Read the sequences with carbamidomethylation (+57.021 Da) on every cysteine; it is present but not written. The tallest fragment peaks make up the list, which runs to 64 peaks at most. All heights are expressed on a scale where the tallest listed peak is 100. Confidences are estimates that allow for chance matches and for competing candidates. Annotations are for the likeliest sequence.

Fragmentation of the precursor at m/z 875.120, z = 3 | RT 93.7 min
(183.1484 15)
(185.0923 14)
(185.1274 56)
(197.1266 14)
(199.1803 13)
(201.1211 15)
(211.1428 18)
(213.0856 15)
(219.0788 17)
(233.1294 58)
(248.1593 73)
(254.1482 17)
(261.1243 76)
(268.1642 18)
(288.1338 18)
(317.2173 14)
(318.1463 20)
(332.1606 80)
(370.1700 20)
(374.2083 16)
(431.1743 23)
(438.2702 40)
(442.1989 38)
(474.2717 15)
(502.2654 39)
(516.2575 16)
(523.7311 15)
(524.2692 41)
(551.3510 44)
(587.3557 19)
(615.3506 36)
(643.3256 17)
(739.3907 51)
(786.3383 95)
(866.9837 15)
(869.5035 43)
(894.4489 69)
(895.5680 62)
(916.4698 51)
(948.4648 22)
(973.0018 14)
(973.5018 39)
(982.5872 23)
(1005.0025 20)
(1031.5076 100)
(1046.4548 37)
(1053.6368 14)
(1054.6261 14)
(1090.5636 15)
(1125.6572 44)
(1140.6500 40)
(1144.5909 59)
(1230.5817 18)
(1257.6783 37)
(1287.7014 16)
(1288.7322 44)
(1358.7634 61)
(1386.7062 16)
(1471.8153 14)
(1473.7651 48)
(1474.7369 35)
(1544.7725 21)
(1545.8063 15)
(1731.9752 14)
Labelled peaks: b2 (185.1274), y2 (248.1593), b3-64 (268.1642), int M(ox)LG (318.1463), b3 (332.1606), b5-64 (438.2702), a5 (474.2717), b5 (502.2654), y9^2 (516.2575), y4 (524.2692), b6-64 (551.3510), a6 (587.3557), b6 (615.3506), y8 (894.4489), y17^2 (948.4648), y18-64^2 (973.0018), y18^2 (1005.0025), y9 (1031.5076), y10 (1144.5909), y11 (1257.6783), y12 (1386.7062), y13 (1473.7651), y14 (1544.7725)
ID: LAM(ox)LGILGM(ox)FASEIIHGEALFETK [almost certain]
Formula: C119H191N27O35S2; Monoisotopic mass: 2622.3437 Da; Explained intensity: 43%; Cleavages seen: 14 of 23; Taxon: Phaeodactylum tricornutum

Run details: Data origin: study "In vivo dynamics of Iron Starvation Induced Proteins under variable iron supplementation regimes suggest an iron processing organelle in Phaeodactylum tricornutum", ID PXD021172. Sample: Phaeodactylum tricornutum. Sample details: material: cells. Protease for the digest: trypsin. Instrument used: Q Exactive Plus.